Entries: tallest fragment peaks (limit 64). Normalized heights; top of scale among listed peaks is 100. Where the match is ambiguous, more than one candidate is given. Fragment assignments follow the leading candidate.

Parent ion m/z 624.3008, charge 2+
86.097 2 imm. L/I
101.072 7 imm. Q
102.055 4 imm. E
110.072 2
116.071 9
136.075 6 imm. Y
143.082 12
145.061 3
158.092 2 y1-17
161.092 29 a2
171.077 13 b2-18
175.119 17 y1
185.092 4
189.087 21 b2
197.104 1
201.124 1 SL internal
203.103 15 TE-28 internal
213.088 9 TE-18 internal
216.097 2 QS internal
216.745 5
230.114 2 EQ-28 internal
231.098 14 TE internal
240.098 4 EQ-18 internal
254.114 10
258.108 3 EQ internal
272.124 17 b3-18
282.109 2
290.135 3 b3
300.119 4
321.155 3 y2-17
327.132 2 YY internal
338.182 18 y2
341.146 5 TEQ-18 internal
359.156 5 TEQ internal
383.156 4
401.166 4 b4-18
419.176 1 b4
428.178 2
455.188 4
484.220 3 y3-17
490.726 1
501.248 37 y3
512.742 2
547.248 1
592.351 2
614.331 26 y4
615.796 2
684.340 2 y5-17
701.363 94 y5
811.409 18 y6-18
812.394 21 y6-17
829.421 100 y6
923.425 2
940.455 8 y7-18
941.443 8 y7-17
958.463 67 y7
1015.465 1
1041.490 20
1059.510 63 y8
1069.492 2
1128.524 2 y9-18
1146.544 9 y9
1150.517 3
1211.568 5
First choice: TSTEQSLYYR (99%)
Modified residues: none
Molecular formula: C54H82N14O20
Mass error: +3.3 ppm
Explained intensity: 87%
Backbone bonds with an ion: 9 of 9
Order taken from the database: none

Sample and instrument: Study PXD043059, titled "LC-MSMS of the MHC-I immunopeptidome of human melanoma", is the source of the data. The biological source of the sample is Homo sapiens. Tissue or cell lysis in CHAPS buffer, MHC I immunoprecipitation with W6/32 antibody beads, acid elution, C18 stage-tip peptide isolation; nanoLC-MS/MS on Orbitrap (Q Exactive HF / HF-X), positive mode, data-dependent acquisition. The sample: extract: MHC class I immunoprecipitated peptides. Note that the peptides were measured with no protease digestion.